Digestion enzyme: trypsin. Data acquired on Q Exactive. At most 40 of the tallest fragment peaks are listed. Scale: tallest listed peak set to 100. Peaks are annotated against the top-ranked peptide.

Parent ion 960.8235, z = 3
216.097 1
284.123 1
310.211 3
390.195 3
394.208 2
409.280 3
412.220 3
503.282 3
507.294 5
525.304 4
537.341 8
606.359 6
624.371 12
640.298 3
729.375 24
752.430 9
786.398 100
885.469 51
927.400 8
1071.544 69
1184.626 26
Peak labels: 390.195 (y3), 503.282 (y4), 729.375 (y6), 786.398 (y7), 885.469 (y8), 1071.544 (y9), 1184.626 (y10), 216.097 (b2), 412.220 (b4), 525.304 (b5), 624.371 (b6), 752.430 (b7), 394.208 (b4-H2O), 507.294 (b5-H2O), 606.359 (b6-H2O), 284.123 (internal GPE), 310.211 (internal PVL), 409.280 (internal PVLV), 537.341 (internal PVLVQ)
Peptide: SQPVLVQPGQTGAMNSTLWVGPEIQDK (prob. 90%)
Mods: none | Molecular formula: C126H202N34O41S | Theoretical neutral mass: 2879.4487 Da | Mass error: -0.0 ppm | Matched intensity: 97% | Bonds covered: 12 of 26 | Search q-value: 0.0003 | Neutral mass: 2879.449 Da | Order not fixed by the main ion series: S1-Q2, P3-V4, P8-T17, P22-E23, Q25-K27